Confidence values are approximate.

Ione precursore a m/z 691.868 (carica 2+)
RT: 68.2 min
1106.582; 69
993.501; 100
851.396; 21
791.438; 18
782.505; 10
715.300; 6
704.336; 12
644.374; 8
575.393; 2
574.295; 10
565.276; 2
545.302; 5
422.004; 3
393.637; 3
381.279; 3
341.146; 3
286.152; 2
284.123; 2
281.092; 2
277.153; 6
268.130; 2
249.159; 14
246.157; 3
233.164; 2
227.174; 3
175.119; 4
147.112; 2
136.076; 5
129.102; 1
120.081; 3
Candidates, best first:
  YLISDFVEIQR	99%
Molecular formula: C64H99N15O19
Calculated monoisotopic mass: 1381.7242 Da
Explained intensity: 73%
Backbone bonds with an ion: 6 of 10
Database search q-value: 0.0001
Protein match: DNA-directed RNA polymerase subunit beta N-terminal section (rpoB1, Q8HTL6)
Location: 122-132
Precursor neutral mass: 1381.721 Da
Order not shown by the fragments: Y1-L2, S4-D5, E8-Q10
Fragment annotation:
120.081	imm F
136.076	imm Y
175.119	y1
227.174	int(LI)
249.159	a2
277.153	b2
286.152	y2-NH3
545.302	y4
644.374	y5
791.438	y6
993.501	y8
1106.582	y9

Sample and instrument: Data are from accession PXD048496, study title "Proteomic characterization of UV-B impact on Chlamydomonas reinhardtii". The sample was taken from Chlamydomonas reinhardtii. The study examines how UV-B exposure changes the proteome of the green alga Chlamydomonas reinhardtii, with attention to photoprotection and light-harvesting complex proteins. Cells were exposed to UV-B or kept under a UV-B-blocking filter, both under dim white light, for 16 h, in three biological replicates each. The sample: material: cells, membrane-enriched pellet; treatment: control (UV-B blocked); time: 16 h; medium: High Salt Medium. The peptides result from digestion with trypsin. Instrument used: Q Exactive HF.